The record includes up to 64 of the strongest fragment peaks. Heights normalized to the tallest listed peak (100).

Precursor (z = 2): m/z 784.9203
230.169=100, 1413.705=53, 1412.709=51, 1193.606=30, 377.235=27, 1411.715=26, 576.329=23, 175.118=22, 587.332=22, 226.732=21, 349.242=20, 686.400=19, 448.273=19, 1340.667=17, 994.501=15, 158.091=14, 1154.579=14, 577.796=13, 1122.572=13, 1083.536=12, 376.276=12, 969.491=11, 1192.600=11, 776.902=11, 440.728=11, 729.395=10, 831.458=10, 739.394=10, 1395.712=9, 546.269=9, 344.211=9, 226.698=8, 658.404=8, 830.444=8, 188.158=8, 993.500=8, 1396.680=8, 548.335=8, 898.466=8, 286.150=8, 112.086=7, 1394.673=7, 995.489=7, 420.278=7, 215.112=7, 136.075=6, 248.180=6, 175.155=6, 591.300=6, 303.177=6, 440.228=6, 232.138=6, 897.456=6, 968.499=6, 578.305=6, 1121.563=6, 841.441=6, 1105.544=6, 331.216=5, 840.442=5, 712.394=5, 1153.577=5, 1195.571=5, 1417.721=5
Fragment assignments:
112.086  imm(R-17)
136.075  imm(Y)
158.091  y1-17
175.118  y1
215.112  y2-17
230.169  tag ion
232.138  y2
286.150  y3-17
303.177  y3
349.242  a1
377.235  b1
420.278  a2
448.273  b2
548.335  a3
576.329  b3
729.395  y8
739.394  b4
830.444  y9
840.442  b5
841.441  b5 M+1
897.456  b6
968.499  b7
993.500  y10
1121.563  y11
1153.577  b9
1192.600  y12
Best hit: (tmt)-FAQYTGANAIAGR
Estimated probability: 0.99
Mods: a TMT 6/10/11-plex tag on the N-terminus | Chemical formula: C67[13C]4H110N19[15N]O20 | Monoisotopic mass: 1567.8310 Da | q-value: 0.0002 | Residues whose order the peaks leave open: N8-A9

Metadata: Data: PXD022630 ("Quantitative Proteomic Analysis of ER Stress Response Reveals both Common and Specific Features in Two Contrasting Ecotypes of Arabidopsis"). Organism(s): Arabidopsis thaliana. Conditions of this sample: material: whole seedlings. Protease: trypsin. Spectra from Q Exactive, fragmentation method HCD.